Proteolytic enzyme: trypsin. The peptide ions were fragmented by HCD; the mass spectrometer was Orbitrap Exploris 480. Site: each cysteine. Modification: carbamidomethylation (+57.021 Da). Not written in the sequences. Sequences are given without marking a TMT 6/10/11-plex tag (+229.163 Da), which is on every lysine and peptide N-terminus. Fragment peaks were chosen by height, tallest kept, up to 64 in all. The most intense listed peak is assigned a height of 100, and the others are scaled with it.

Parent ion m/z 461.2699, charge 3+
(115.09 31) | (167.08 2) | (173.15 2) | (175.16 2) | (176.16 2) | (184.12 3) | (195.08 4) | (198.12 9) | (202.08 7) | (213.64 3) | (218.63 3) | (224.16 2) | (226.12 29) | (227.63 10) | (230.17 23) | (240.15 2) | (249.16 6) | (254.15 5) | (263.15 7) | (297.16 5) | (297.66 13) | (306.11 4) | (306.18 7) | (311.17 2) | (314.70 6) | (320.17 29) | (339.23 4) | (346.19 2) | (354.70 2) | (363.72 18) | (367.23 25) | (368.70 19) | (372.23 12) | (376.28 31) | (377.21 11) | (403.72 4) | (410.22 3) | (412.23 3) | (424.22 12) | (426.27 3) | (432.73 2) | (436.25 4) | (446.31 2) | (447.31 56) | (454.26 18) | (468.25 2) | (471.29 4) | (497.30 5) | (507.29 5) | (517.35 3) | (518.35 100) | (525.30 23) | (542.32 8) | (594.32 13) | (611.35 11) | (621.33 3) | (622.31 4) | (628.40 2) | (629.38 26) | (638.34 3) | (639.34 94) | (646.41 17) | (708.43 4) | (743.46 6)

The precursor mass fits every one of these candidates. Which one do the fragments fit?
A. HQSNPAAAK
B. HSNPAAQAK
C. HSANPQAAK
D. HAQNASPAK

Option C. Matched fragment ions of the b and y series: 8 for A, 10 for B, 18 for C and 6 for D.

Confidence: 99%
Assigned peaks: 184.12 (b1²⁺), 198.12 (int. PQ-CO), 218.63 (b2-H2O²⁺), 224.16 (y2²⁺), 226.12 (int. PQ), 227.63 (b2²⁺), 230.17 (cleaved tag), 254.15 (b3-H2O²⁺), 263.15 (b3²⁺), 297.16 (int. PQA), 311.17 (b4-H2O²⁺), 320.17 (b4²⁺), 339.23 (a1), 363.72 (y5-NH3²⁺), 367.23 (b1), 368.70 (b5²⁺), 372.23 (y5²⁺), 376.28 (y1), 424.22 (b6-NH3²⁺), 426.27 (a2), 432.73 (b6²⁺), 436.25 (b2-H2O), 447.31 (y2), 454.26 (b2), 468.25 (b7²⁺), 497.30 (a3), 507.29 (b3-H2O), 518.35 (y3), 525.30 (b3), 611.35 (a4), 621.33 (b4-H2O), 622.31 (b4-NH3), 628.40 (y4-H2O), 629.38 (y4-NH3), 639.34 (b4), 646.41 (y4), 743.46 (y5)